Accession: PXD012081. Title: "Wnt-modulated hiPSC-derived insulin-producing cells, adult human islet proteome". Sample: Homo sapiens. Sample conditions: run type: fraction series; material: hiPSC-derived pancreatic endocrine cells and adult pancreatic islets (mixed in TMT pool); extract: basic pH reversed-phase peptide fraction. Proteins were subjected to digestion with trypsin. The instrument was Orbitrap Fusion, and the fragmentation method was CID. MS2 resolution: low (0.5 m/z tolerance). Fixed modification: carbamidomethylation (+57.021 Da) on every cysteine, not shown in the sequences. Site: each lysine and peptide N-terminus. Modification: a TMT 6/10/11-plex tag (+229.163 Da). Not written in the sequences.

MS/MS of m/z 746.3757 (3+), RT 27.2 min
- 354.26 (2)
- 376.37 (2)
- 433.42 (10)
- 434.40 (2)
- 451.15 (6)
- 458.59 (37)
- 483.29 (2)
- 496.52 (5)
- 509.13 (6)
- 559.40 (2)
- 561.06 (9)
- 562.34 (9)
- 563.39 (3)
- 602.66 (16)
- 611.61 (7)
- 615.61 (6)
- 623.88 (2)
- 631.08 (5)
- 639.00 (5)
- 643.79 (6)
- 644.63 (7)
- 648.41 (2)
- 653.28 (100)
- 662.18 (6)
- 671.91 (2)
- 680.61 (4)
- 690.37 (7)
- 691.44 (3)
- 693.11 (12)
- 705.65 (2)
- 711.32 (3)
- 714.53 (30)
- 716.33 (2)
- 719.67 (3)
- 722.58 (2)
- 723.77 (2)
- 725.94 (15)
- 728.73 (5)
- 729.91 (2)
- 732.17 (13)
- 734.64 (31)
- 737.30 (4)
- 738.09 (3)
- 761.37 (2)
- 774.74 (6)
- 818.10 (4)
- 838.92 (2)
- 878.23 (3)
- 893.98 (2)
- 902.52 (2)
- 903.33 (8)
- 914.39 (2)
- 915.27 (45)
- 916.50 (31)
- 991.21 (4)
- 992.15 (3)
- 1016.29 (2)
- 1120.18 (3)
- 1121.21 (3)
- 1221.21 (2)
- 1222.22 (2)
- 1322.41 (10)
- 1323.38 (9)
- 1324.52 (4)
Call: SASQDCIETTPGAQEGK
Assignment confidence: near certain
Alternatives: none close
Modifications: only the fixed ones | Theoretical neutral mass: 2236.1047 Da | Precursor error: +0.2 ppm | Cleavages seen: 9 of 16 | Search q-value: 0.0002 | From protein: Amyloid-beta A4 precursor protein-binding family A member 2 (APBA2, Q99767) | Precursor neutral mass: 2236.105 Da
Fragment assignments: 376.37 is y1, 433.42 is y2, 434.40 is y2 isotope, 458.59 is y7 2+, 559.40 is y9 2+, 561.06 is b8 2+, 562.34 is y3, 563.39 is y3 isotope, 602.66 is b9-H2O 2+ or b9-NH3 2+, 680.61 is y11 2+, 690.37 is y4, 691.44 is y4 isotope, 761.37 is y5, 818.10 is y13 2+, 878.23 is b6, 915.27 is y7, 1322.41 is b10, 1323.38 is b10 isotope